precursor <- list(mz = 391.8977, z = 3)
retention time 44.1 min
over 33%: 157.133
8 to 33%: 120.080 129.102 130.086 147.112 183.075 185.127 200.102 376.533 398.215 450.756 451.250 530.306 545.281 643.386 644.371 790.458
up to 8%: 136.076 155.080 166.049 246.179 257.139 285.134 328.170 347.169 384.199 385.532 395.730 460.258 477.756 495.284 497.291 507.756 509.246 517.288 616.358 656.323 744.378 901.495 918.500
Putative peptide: AIAQFIHFVK (99%)
Mods: none; Calculated mass: 1172.6706 Da; Precursor mass error: +0.6 ppm; Intensity explained: 78%; Bonds covered: 6 of 9; From protein: Uncharacterized protein B0464.6 (B0464.6, Q03564); Protein positions: 610-619; Species: Caenorhabditis elegans; Precursor neutral mass: 1172.671 Da; Order not shown by the fragments: A1-I2, A3-Q4, H7-F8
Ion assignments: 120.080 imm. F, 129.102 y1-H2O, 130.086 y1-NH3, 147.112 y1, 157.133 a2, 185.127 b2, 200.102 AQ internal, 246.179 y2, 257.139 y4-NH3^2, 285.134 HF internal, 347.169 AQF internal, 384.199 HFV internal, 395.730 y6^2, 398.215 FIH internal, 451.250 y7-NH3^2, 495.284 y8^2, 530.306 y4, 545.281 FIHF internal, 643.386 y5, 644.371 b6, 790.458 y6, 901.495 y7-NH3

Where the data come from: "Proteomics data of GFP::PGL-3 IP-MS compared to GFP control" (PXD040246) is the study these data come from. This one is from Caenorhabditis elegans. Experimental condition: material: embryos; treatment: heat stress (26 °C); extract: GFP-Trap immunoprecipitation. Digestion protease: trypsin. Instrument = Orbitrap Exploris 480; fragmentation = HCD.